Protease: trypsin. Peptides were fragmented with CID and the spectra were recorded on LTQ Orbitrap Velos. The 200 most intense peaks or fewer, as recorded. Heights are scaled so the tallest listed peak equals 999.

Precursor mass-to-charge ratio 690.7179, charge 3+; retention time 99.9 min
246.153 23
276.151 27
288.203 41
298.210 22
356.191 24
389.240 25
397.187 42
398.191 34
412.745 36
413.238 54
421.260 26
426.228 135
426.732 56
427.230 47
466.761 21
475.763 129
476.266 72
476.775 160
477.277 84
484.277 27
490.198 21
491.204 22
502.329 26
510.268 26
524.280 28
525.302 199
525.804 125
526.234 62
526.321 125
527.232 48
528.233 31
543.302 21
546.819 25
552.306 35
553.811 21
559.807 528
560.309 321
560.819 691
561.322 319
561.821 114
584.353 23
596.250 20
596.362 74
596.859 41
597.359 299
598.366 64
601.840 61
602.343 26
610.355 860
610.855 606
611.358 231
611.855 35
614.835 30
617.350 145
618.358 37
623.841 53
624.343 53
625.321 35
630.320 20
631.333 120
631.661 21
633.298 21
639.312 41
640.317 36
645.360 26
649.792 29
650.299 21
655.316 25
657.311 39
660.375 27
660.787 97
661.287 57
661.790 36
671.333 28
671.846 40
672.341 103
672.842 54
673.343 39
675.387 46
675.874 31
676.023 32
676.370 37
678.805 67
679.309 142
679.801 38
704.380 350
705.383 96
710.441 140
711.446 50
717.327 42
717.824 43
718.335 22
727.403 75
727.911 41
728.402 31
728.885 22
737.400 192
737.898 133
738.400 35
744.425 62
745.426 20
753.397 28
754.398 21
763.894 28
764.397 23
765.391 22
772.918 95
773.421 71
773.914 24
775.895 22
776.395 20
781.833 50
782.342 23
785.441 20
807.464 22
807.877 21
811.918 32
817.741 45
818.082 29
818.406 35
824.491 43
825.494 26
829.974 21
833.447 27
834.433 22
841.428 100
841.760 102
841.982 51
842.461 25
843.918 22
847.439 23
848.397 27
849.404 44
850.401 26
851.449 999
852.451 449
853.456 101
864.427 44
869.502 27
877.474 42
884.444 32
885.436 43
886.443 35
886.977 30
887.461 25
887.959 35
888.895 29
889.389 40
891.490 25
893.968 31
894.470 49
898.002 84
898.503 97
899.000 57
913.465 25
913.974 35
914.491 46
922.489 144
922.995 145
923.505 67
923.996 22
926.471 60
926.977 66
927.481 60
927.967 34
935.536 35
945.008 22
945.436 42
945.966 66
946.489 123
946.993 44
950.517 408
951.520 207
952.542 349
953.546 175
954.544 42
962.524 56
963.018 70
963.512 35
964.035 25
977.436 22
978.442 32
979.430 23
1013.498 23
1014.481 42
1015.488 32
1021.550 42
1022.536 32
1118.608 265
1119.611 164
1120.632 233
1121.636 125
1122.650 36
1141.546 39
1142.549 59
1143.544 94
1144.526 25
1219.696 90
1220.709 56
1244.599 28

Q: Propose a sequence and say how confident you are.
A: ILADLALNQPAVFSDLLEK
Assignment confidence: 0.99

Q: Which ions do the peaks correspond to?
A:
- 276.151: y2
- 298.210: b3
- 356.191: LNQ internal
- 389.240: y3
- 413.238: b4
- 426.228: y7^2
- 426.732: y7^2 M+1
- 427.230: ALNQ internal
- 466.761: y8-H2O^2
- 475.763: y8^2
- 476.266: y8^2 M+1
- 526.321: b5
- 559.807: y10^2
- 560.309: y10^2 M+1
- 597.359: b6
- 598.366: b6 M+1
- 614.835: y11-H2O^2
- 617.350: y5
- 618.358: y5 M+1
- 623.841: y11^2
- 624.343: y11^2 M+1
- 671.846: y12-H2O^2
- 672.341: y12-NH3^2
- 672.842: y12-NH3^2 M+1
- 673.343: y12-NH3^2 M+2
- 704.380: y6
- 705.383: y6 M+1
- 710.441: b7
- 711.446: b7 M+1
- 728.885: y13-NH3^2
- 737.400: y13^2
- 737.898: y13^2 M+1
- 738.400: y13^2 M+2
- 772.918: y14^2
- 773.421: y14^2 M+1
- 807.464: b8-NH3
- 824.491: b8
- 825.494: b8 M+1
- 851.449: y7
- 852.451: y7 M+1
- 853.456: y7 M+2
- 886.977: y16^2
- 913.974: y17-NH3^2
- 922.489: y17^2
- 922.995: y17^2 M+1
- 923.505: y17^2 M+2
- 950.517: y8
- 951.520: y8 M+1
- 952.542: b9
- 953.546: b9 M+1
- 954.544: b9 M+2
- 1021.550: y9
- 1118.608: y10
- 1119.611: y10 M+1
- 1120.632: b11
- 1121.636: b11 M+1
- 1219.696: b12
- 1220.709: b12 M+1

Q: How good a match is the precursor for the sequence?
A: m/z (calc) = 690.7209; error = -4.3 ppm.

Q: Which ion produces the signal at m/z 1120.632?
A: The ion observed at m/z 1120.632 is b11. It represents the first 11 residues (ILADLALNQPA), charge 1+.

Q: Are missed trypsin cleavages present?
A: It has none.

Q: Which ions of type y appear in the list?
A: y2, y3, y5, y6, y7, y8, y9, y10, y11, y13, y14, y16 and y17.